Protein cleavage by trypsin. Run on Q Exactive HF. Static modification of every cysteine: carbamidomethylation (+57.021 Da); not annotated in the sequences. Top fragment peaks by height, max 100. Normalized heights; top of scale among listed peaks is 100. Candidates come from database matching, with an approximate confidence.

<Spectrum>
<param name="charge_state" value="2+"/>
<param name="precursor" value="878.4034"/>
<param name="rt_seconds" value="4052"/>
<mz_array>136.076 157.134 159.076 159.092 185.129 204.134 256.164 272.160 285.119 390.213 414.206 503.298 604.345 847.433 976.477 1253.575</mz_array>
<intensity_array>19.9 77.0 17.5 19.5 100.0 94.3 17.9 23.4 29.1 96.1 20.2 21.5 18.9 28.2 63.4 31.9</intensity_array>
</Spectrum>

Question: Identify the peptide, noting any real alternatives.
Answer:
- ALASCNYEENTLWGK, probability 0.99

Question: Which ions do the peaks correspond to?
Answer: 185.129 b2, 390.213 y3, 204.134 y2, 157.134 a2, 976.477 y8, 1253.575 y10, 847.433 y7, 272.160 int(LAS), 503.298 y4, 136.076 imm(Y), 159.092 imm(W), 604.345 y5, 256.164 b3, 159.076 int(AS)

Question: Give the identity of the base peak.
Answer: The peak at m/z 185.129 is assigned to b2, which represents the first 2 residues (AL), charge 1+.